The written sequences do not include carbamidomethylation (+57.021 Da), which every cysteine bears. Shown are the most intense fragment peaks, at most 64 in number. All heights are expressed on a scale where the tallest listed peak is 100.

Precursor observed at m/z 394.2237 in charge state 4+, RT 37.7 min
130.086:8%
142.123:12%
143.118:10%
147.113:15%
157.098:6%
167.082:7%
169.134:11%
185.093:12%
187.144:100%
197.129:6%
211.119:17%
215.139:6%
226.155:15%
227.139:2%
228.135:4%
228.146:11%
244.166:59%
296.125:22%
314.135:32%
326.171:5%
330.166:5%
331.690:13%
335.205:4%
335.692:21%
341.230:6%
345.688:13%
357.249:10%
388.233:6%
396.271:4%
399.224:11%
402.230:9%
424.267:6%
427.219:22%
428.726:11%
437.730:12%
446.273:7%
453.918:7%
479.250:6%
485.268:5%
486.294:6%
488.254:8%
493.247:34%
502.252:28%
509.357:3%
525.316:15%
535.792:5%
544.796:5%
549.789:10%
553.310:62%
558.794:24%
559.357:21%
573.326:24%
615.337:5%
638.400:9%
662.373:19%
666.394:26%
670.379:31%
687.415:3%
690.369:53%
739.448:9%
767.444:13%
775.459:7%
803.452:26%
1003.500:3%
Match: TIARPVEHPSELPK (prob. 0.99)
Calculated monoisotopic mass: 1572.8624 Da
Precursor error: +2.1 ppm
Explained intensity: 45%
From protein: Glutamine synthetase (KK1_005408, A0A151U0G8)
Location: 99-112
Protein's organism: Cajanus cajan
Precursor neutral mass: 1572.866 Da
Stretches of unproven order: T1-I2, A3-V6
Interpreted peaks:
130.086:8% y1-NH3
142.123:12% unknown
143.118:10% unknown
147.113:15% y1
157.098:6% unknown
167.082:7% unknown
169.134:11% unknown
185.093:12% unknown
187.144:100% a2
197.129:6% b2-H2O
211.119:17% unknown
215.139:6% b2
226.155:15% y2-H2O
227.139:2% y2-NH3
228.135:4% unknown
228.146:11% unknown
244.166:59% y2
296.125:22% int. PSE-H2O
314.135:32% int. PSE
326.171:5% int. PVE
330.166:5% int. SEL
331.690:13% unknown
335.205:4% unknown
335.692:21% y6²⁺
341.230:6% int. IAR
345.688:13% unknown
357.249:10% y3
388.233:6% unknown
396.271:4% unknown
399.224:11% unknown
402.230:9% unknown
424.267:6% b4-H2O
427.219:22% int. PSEL
428.726:11% unknown
437.730:12% unknown
446.273:7% unknown
453.918:7% y12³⁺
479.250:6% unknown
485.268:5% unknown
486.294:6% y4
488.254:8% unknown
493.247:34% unknown
502.252:28% unknown
509.357:3% unknown
525.316:15% unknown
535.792:5% b10-H2O²⁺
544.796:5% b10²⁺
549.789:10% unknown
553.310:62% unknown
558.794:24% unknown
559.357:21% unknown
573.326:24% y5
615.337:5% unknown
638.400:9% b6
662.373:19% unknown
666.394:26% unknown
670.379:31% y6
687.415:3% unknown
690.369:53% unknown
739.448:9% a7
767.444:13% b7
775.459:7% unknown
803.452:26% unknown
1003.500:3% unknown

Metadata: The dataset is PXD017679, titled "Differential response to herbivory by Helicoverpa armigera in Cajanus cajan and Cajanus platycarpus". The origin of the sample is Cajanus cajan. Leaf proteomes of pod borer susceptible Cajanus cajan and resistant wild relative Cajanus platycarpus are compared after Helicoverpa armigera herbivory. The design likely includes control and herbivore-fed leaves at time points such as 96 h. The peptides result from digestion with trypsin. The spectra were recorded on Q Exactive HF.